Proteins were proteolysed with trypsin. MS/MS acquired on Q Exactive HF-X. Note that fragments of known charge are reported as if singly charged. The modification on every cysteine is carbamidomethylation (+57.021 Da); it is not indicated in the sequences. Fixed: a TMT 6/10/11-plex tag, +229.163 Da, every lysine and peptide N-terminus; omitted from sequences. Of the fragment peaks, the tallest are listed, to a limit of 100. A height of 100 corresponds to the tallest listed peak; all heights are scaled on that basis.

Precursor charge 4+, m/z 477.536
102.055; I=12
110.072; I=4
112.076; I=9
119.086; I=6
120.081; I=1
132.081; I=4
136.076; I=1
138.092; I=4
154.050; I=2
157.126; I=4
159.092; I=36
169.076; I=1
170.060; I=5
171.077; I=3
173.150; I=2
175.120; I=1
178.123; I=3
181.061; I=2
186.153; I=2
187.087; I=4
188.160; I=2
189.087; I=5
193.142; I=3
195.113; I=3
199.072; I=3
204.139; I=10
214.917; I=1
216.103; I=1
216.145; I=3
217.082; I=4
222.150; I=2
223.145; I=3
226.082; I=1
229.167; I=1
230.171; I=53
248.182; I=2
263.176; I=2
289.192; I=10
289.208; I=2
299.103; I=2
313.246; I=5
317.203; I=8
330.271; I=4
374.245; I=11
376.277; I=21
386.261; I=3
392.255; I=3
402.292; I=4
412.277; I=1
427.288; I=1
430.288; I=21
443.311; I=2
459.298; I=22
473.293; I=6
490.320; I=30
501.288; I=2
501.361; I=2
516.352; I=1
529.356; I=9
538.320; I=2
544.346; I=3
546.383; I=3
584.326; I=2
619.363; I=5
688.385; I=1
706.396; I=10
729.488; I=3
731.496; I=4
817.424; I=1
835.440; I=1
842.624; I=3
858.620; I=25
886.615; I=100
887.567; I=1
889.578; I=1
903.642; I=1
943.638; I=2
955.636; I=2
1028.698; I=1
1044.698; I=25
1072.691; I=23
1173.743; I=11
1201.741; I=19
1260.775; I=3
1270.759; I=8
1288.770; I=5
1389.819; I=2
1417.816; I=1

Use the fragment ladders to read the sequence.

Converting the precursor at m/z 477.536 (4+) to neutral mass gives 1906.115 Da.

y fragments, read from the C-terminus, starting with one water and one proton (19.018):
y1 376.277: +357.259 = K(+229.16)
y2 490.320: +114.043 = N
y3 619.363: +129.043 = E
y4 706.396: +87.033 = S
y5 835.440: +129.044 = E
Difference between MH+ and the last y ion: 1071.68 = a gap that this step does not resolve

Take a proton (1.007) as the start and read the b series from the N-terminus:
b1 317.203: +316.196 = S with the terminal +229.16
b2 430.288: +113.085 = L/I
b3 529.356: +99.068 = V
b4 886.615: +357.259 = K(+229.16)
b5 1072.691: +186.076 = W
b6 1201.741: +129.050 = E
b7 1288.770: +87.029 = S
b8 1417.816: +129.046 = E
Subtracting water and the last b ion from MH+: 471.30 = maybe K(+229.16) + N; order not shown

The matched peptide is SLVKWESENK, calculated mass 1906.113 Da. The masses do not tell L from I, so that choice is not read from the ladders.

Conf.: 0.99
Annotated peaks: 376.277 [y1]; 490.320 [y2]; 619.363 [y3]; 706.396 [y4]; 835.440 [y5]; 317.203 [b1]; 430.288 [b2]; 529.356 [b3]; 886.615 [b4]; 1072.691 [b5]; 1201.741 [b6]; 1288.770 [b7]; 1417.816 [b8]; 473.293 [y2-NH3]; 688.385 [y4-H2O]; 817.424 [y5-H2O]; 412.277 [b2-H2O]; 1270.759 [b7-H2O]; 289.208 [a1]; 402.292 [a2]; 501.361 [a3]; 858.620 [a4]; 1044.698 [a5]; 1173.743 [a6]; 1260.775 [a7]; 1389.819 [a8]; 189.087 [internal-ES-CO]; 199.072 [internal-ES-H2O]; 217.082 [internal-ES]; 516.352 [internal-KW-CO]; 544.346 [internal-KW]; 102.055 [immonium E]; 159.092 [immonium W]; 230.171 [tag ion]